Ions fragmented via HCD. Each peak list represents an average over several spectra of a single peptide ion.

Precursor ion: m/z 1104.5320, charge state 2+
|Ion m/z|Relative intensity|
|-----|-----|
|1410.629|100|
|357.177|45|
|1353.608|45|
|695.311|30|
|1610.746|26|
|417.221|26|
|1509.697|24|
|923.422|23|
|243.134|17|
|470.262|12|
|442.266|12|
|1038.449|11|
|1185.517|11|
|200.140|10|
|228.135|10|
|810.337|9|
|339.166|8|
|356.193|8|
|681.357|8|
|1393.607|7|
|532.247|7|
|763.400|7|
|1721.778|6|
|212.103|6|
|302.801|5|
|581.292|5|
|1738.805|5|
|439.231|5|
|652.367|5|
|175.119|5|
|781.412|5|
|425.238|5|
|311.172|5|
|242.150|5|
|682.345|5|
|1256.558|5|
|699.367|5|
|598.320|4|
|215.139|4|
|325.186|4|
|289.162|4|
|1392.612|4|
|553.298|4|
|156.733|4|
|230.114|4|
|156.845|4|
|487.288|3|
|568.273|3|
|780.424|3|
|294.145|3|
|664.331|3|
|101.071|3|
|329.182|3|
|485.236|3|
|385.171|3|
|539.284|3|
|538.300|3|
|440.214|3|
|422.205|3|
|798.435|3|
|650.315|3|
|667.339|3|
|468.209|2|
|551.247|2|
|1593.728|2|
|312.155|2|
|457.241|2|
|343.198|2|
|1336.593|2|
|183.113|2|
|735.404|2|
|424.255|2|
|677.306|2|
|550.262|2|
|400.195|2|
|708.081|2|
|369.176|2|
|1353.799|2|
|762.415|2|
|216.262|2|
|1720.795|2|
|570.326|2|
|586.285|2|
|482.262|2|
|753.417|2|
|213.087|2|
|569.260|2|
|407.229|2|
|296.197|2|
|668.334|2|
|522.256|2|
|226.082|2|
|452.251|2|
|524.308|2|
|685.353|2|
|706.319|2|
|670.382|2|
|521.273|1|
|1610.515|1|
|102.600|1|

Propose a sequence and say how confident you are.
LENLQTVGPAFDLDYDQNR (0.99)

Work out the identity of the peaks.
101.071 = immonium Q; 175.119 = y1; 200.140 = int NL-CO; 212.103 = int QT-H2O; 215.139 = a2; 228.135 = int NL; 230.114 = int QT; 242.150 = int LQ; 243.134 = b2; 289.162 = y2; 325.186 = int VGPA; 329.182 = a3; 339.166 = b3-H2O; 343.198 = int LQT; 356.193 = int NLQ; 357.177 = b3; 400.195 = y3-NH3; 417.221 = y3; 442.266 = a4; 452.251 = b4-H2O; 457.241 = int NLQT; 470.262 = b4; 485.236 = int ENLQ; 532.247 = y4; 570.326 = a5; 581.292 = b5-NH3; 598.320 = b5; 677.306 = y11++; 681.357 = b6-H2O; 682.345 = b6-NH3; 695.311 = y5; 699.367 = b6; 780.424 = b7-H2O; 781.412 = b7-NH3; 798.435 = b7; 810.337 = y6; 923.422 = y7; 1038.449 = y8; 1185.517 = y9; 1256.558 = y10; 1336.593 = y11-NH3; 1353.608 = y11; 1392.612 = y12-H2O; 1393.607 = y12-NH3; 1410.629 = y12; 1509.697 = y13; 1593.728 = y14-NH3; 1610.746 = y14; 1720.795 = y15-H2O; 1721.778 = y15-NH3; 1738.805 = y15

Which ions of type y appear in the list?
y1, y2, y3, y4, y5, y6, y7, y8, y9, y10, y11, y12, y13, y14 and y15.

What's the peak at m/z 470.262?
The peak at m/z 470.262 is b4: the first 4 residues (LENL), charge 1+.